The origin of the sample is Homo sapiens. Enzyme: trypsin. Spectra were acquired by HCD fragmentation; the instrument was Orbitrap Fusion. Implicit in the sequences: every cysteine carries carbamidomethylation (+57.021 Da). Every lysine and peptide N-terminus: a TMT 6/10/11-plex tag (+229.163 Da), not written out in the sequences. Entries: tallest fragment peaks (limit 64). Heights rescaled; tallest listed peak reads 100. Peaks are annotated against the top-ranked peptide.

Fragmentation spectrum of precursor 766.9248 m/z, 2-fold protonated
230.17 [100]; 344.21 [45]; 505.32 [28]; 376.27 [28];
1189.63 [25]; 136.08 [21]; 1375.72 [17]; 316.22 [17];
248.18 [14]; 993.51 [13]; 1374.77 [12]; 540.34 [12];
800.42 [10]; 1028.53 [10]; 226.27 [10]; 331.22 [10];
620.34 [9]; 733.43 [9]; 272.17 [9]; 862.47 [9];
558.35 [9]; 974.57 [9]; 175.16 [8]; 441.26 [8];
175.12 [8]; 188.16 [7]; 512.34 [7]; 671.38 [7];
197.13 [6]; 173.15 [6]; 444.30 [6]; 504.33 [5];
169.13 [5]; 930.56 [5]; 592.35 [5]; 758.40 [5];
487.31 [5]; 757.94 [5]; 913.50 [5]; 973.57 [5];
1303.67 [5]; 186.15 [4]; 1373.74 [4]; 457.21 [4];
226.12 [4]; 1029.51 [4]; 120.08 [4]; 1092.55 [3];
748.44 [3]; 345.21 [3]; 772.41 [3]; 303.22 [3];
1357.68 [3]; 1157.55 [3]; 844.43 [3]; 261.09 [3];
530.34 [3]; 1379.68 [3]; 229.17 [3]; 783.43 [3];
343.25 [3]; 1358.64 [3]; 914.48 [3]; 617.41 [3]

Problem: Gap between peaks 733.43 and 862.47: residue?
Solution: With a residue mass of 129.04, glutamate (E) matches the gap of 129.04.

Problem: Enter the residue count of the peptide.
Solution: 9 residues in total.

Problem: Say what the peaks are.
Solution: 376.27: y1, 505.32: y2, 620.34: y3, 733.43: y4, 862.47: y5, 993.51: y6, 1189.63: y8, 344.21: b1, 441.26: b2, 540.34: b3, 671.38: b4, 800.42: b5, 913.50: b6, 1028.53: b7, 487.31: y2-H2O, 316.22: a1, 512.34: a3, 758.40: prec-NH3++, 169.13: int. PV-CO, 197.13: int. PV, 261.09: int. ME, 457.21: int. PVME, 230.17: cleaved tag

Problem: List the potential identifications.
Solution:
1. NPVMELN(deam)EK | 99%